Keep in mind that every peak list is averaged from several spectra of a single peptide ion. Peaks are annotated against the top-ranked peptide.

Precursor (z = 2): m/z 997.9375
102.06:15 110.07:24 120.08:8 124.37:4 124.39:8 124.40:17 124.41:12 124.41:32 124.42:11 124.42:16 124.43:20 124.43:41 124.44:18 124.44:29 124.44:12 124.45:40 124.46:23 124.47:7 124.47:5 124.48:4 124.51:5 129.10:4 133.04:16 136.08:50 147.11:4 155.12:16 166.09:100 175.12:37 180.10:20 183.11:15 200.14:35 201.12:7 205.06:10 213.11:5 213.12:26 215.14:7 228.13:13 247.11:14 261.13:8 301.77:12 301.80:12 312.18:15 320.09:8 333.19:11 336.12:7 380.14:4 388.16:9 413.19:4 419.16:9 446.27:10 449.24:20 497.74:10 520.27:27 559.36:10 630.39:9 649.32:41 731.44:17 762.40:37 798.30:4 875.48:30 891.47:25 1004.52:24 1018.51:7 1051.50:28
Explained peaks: 175.12 = y1, 312.18 = y2, 449.24 = y3, 520.27 = y4, 649.32 = y5, 762.40 = y6, 875.48 = y7, 1004.52 = y8, 247.11 = b2, 419.16 = b4, 183.11 = b2-CH4SO, 320.09 = int(M[Oxidation]GD), 102.06 = Imm-E, 110.07 = Imm-H, 136.08 = Imm-Y
Peptide candidates: {"VM[Oxidation]GDY[Phospho]TDIEIIEAHHR": "likely", "VM[Oxidation]GDYT[Phospho]DIEIIEAHHR": "long shot"}
These differ only in where the modification sits.
Taxon: Escherichia coli

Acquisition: The sample was sourced from Escherichia coli. The spectra were recorded with HCD fragmentation.